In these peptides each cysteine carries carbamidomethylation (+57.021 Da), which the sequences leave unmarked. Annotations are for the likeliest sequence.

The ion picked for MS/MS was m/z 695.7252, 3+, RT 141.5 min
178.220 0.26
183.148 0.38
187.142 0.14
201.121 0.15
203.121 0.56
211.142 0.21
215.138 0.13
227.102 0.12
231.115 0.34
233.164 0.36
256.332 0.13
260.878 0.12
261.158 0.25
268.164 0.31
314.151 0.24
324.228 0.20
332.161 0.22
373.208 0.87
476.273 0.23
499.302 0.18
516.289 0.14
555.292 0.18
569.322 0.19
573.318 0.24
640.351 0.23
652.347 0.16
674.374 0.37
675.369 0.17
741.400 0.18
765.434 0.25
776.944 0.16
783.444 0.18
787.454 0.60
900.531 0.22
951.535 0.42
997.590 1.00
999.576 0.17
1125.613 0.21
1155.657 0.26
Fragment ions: y3 +PEK 373.21, y5 +SL 573.32, y6 +T 674.37, y7 +L 787.45, y8 +L 900.53, y9 +P 997.59, y9++ 499.30, y11 +GT 1155.66, b2 +VM 231.12, b3 +T 332.16, b5 +IA 516.29, b8 +PGL 783.44, y11-H2O++ 569.32, y15-NH3++ 776.94, b3-H2O 314.15, b7-H2O 652.35, b8-H2O 765.43, a2 203.12, internal-PL-CO 183.15, internal-TI-CO 187.14, internal-SL 201.12, internal-PL 211.14, internal-TI 215.14, internal-PE 227.10, internal-LF-CO 233.16, internal-LF 261.16, internal-PGL 268.16, internal-PLL 324.23
Possible identities:
1. VMTIAPGLFGTPLLTSLPEK | 0.99
Modified residues: none
Molecular formula: C97H161N21O27S
Mass error: -2.6 ppm
Taxon: Homo sapiens

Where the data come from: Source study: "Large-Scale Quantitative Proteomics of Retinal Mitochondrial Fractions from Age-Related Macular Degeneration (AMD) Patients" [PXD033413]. The sample was sourced from Homo sapiens. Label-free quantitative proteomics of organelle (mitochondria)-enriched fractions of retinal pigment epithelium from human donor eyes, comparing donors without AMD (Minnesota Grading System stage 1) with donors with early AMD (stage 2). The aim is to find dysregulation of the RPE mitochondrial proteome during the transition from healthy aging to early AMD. Conditions of this sample: material: retinal pigment epithelium, organelle-enriched fraction; clinical group: early AMD (Minnesota Grading System stage 2). The sample was digested using trypsin. The data come from Orbitrap Fusion Lumos.